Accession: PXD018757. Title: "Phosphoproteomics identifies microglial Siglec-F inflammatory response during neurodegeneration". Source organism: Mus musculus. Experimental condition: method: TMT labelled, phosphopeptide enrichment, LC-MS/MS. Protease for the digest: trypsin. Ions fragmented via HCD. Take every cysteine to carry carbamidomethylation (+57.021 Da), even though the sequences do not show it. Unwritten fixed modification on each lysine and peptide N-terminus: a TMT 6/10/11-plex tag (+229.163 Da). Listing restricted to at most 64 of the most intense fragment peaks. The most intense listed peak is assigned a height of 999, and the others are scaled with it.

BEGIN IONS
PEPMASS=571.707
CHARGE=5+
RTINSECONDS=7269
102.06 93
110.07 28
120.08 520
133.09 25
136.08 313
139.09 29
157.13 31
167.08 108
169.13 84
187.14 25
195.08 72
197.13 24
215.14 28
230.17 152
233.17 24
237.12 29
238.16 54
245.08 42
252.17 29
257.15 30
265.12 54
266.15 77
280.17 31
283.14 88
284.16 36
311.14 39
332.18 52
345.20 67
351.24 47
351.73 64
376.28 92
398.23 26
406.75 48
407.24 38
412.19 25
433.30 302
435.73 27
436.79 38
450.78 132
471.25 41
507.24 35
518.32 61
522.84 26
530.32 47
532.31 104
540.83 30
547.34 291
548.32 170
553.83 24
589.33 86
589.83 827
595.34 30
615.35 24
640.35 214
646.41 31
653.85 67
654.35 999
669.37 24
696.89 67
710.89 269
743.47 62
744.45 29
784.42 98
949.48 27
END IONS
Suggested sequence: DKPTYDEIFYTLS[+79.9663]PVNGK
Confidence: 95%
Alternative assignments: n/a
PTMs: phosphorylation on S13
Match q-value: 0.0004
Source protein: EH domain-containing protein 1 (Ehd1, Q9WVK4)
Taxon: Mus musculus
Observed mass: 2853.499 Da
Explained peaks:
mz,ion
376.28,y1
433.30,y2
547.34,y3
646.41,y4
743.47,y5
345.20,b1
351.73,b2^2
450.78,b4^2
532.31,b5^2
589.83,b6^2
654.35,b7^2
710.89,b8^2
784.42,b9^2
530.32,y3-NH3
406.75,y6-H3PO4^2
595.34,y9-H3PO4^2
169.13,internal PV-CO
187.14,internal TL-CO
197.13,internal PV
215.14,internal TL
237.12,internal TY-CO
245.08,internal DE
265.12,internal TY
283.14,internal FY-CO
311.14,internal FY
412.19,internal FYT
102.06,imm(E)
120.08,imm(F)
136.08,imm(Y)
230.17,tag ion